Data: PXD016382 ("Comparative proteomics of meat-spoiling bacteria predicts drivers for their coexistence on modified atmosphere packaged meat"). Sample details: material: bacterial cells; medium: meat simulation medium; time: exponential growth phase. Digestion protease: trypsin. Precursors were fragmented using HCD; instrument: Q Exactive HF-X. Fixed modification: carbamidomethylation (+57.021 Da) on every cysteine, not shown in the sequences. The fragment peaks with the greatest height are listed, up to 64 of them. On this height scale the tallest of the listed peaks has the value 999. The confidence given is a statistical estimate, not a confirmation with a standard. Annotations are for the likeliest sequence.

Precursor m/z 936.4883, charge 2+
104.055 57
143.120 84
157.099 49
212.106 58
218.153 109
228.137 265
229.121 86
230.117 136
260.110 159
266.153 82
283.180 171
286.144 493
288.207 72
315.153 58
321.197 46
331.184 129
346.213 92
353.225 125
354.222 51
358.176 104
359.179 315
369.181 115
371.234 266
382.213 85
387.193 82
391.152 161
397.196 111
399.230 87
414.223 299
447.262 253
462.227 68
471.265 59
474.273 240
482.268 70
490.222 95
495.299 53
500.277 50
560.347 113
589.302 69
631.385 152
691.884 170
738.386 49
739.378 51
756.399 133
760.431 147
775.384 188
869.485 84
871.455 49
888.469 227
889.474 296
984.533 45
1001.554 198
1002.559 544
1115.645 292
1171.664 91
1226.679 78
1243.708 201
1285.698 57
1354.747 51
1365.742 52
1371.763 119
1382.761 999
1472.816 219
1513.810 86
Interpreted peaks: {"y2 +LR": 288.207, "y4 +GE": 474.273, "y5 +D": 589.302, "y6 +W": 775.384, "y7 +I": 888.469, "y8 +I": 1001.554, "y10 +GL": 1171.664, "y11 +N": 1285.698, "y12 +P": 1382.761, "y12++": 691.884, "y13 +M": 1513.810, "b2 +VG": 157.099, "b3 +A": 228.137, "b4 +M": 359.179, "b5 +M": 490.222, "y8-NH3": 984.533, "y12-NH3": 1365.742, "a4": 331.184, "a5": 462.227, "int GAM": 260.110, "int PNGL": 382.213, "int GAMM": 391.152, "int PNGLI": 495.299, "M immonium": 104.055}
Best candidate: VGAMMPNGLIIWDGELR (probable, 90%); alternatively VGAMMPNGLLIWDGELR (unlikely, 10%)
PTMs: none | Formula: C83H134N22O23S2 | Error: +10.0 ppm | Matched intensity: 41% | Bonds covered: 12 of 16 | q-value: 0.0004 | Precursor neutral mass: 1870.962 Da
Probably co-isolated: IDGITQQILEEALTQAK (2+, m/z 936.03): y2 218.153, b2 229.121, b3 286.144, y3 346.213, b4 399.230, y4 447.262, b5 500.277, y5 560.347, y6 631.385, b7 756.399, y7 760.431, b8 869.485, y8 889.474, y9 1002.559, y10 1115.645, y11 1243.708, y12 1371.763, y13 1472.816